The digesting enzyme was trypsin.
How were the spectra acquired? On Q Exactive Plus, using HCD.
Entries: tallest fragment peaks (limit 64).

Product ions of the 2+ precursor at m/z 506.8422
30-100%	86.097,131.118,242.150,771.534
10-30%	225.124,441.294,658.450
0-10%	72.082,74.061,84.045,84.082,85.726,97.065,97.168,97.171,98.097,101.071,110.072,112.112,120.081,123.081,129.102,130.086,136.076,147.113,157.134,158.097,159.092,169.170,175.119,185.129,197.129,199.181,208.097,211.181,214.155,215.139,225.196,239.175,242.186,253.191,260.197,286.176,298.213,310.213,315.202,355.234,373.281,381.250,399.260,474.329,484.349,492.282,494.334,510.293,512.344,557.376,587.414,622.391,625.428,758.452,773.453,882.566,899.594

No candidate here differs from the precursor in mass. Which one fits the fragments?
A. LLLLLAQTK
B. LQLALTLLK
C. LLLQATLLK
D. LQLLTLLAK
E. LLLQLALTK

Best fit: B

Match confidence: confident
Peaks accounted for: 74.061 is immonium T, 84.045 is immonium Q-NH3, 84.082 is immonium K-NH3, 86.097 is immonium L/I, 101.071 is immonium Q, 129.102 is y1-H2O, 130.086 is y1-NH3, 147.113 is y1, 157.134 is int. LA-CO, 185.129 is int. LA, 197.129 is int. LT-H2O, 214.155 is a2, 215.139 is int. LT, 225.124 is b2-NH3, 242.150 is b2, 242.186 is y2-H2O, 260.197 is y2, 286.176 is int. ALT, 298.213 is int. LAL, 355.234 is b3, 373.281 is y3, 399.260 is int. LALT, 441.294 is y8-H2O^2+, 474.329 is y4, 587.414 is y5, 622.391 is b6-H2O, 658.450 is y6, 771.534 is y7, 882.566 is y8-NH3, 899.594 is y8